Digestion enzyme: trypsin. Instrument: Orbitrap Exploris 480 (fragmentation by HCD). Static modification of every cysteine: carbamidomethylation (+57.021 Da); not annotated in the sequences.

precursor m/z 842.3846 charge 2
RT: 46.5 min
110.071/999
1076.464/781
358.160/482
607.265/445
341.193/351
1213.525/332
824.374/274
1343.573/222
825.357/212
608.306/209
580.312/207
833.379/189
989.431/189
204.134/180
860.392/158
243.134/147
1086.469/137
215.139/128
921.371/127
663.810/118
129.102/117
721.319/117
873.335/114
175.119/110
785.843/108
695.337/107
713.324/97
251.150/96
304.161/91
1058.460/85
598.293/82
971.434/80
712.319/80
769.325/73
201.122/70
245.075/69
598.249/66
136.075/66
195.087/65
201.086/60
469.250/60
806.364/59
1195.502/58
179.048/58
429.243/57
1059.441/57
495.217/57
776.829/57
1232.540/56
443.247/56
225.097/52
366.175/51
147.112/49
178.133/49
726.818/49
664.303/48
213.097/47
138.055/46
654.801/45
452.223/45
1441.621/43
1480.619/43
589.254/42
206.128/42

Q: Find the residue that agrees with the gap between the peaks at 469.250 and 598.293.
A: The gap comes to 129.043. The residue that fits is glutamate (E), residue mass 129.043.

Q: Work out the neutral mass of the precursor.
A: That works out to 1682.755 Da: (m/z − 1.00728) × 2.

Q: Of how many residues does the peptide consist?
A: Residue count: 14.

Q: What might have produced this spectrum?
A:
- LEDLHSEFDEQHGK, secure, 99%

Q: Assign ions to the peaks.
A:
110.071,imm(H)
1076.464,y(9)
358.160,b(3)
607.265,y(10)++
341.193,y(3)
1213.525,y(10)
824.374,b(7)
1343.573,b(11)
608.306,b(5)
580.312,a(5)
833.379,parent-H2O++
989.431,y(8)
204.134,y(2)
860.392,y(7)
243.134,b(2)
1086.469,b(9)
215.139,a(2)
663.810,y(11)++
129.102,y(1)-H2O
721.319,y(12)++
785.843,y(13)++
695.337,b(6)
713.324,y(6)
251.150,internal-LH
1058.460,y(9)-H2O
598.293,y(5)
971.434,b(8)
712.319,y(12)-H2O++
769.325,b(13)++
245.075,internal-ED
598.249,y(10)-H2O++
195.087,internal-HG
469.250,y(4)
806.364,b(7)-H2O
1195.502,y(10)-H2O
1059.441,y(9)-NH3
495.217,y(8)++
776.829,y(13)-H2O++
225.097,internal-HS
366.175,internal-DLH
147.112,y(1)
654.801,y(11)-H2O++
452.223,y(4)-NH3
1441.621,y(12)
1480.619,b(12)

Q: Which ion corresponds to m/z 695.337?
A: m/z 695.337 is due to b(6), that is, the first 6 residues (LEDLHS), charge 1+.

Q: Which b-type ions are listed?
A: b2, b3, b5, b6, b7, b8, b9, b11, b12 and b13.

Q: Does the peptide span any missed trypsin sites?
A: Count: 0.